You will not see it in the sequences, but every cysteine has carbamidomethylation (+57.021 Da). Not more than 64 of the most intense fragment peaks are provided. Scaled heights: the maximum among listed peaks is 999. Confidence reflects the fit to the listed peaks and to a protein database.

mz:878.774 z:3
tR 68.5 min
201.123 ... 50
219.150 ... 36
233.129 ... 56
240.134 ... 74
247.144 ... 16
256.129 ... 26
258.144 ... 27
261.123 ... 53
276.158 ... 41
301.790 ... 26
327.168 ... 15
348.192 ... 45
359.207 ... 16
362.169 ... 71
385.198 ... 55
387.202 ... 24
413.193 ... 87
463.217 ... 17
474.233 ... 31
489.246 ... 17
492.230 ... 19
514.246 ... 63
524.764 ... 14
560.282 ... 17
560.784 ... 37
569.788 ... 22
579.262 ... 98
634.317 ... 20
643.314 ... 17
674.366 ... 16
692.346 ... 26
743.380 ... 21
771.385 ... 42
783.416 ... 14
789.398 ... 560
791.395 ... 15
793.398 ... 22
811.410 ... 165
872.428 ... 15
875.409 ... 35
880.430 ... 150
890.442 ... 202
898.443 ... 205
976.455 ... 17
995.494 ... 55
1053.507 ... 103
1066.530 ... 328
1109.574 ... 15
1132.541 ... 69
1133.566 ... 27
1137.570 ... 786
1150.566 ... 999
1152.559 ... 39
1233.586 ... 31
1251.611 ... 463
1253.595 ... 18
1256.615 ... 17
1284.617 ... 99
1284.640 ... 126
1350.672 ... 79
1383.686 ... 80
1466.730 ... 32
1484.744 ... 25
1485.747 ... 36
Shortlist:
1. GFAHPTTVSPAAFVTPYTPLSTDEK	very strong
Mods: none
Formula: C121H180N28O38
Species: Sordaria macrospora
Peak labels:
201.123 internal TV
219.150 internal FV-CO
233.129 internal PY-CO
240.134 internal PAA
247.144 internal FV
256.129 internal SPA
258.144 y2-H2O
261.123 internal PY
276.158 y2
327.168 internal SPAA
348.192 internal FVT
362.169 internal TPY
385.198 a4
387.202 internal PAAF
413.193 b4
463.217 internal TPYT
489.246 b10-H2O++
492.230 y4
524.764 b11-H2O++
560.282 b12-H2O++
579.262 y5
692.346 y6
771.385 y7-H2O
783.416 a8
789.398 y7
793.398 b8-H2O
811.410 b8
872.428 y8-H2O
880.430 b9-H2O
890.442 y8
898.443 b9
995.494 b10
1053.507 y9
1066.530 b11
1109.574 a12
1132.541 y10-H2O
1137.570 b12
1150.566 y10
1233.586 y11-H2O
1251.611 y11
1284.640 b13
1350.672 y12
1466.730 b15-H2O
1484.744 b15
1485.747 b15 isotope

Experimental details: The sample is from Sordaria macrospora. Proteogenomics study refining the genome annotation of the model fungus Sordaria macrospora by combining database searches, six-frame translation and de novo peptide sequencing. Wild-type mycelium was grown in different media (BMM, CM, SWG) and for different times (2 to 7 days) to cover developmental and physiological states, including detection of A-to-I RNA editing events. Proteins were cut into peptides with trypsin.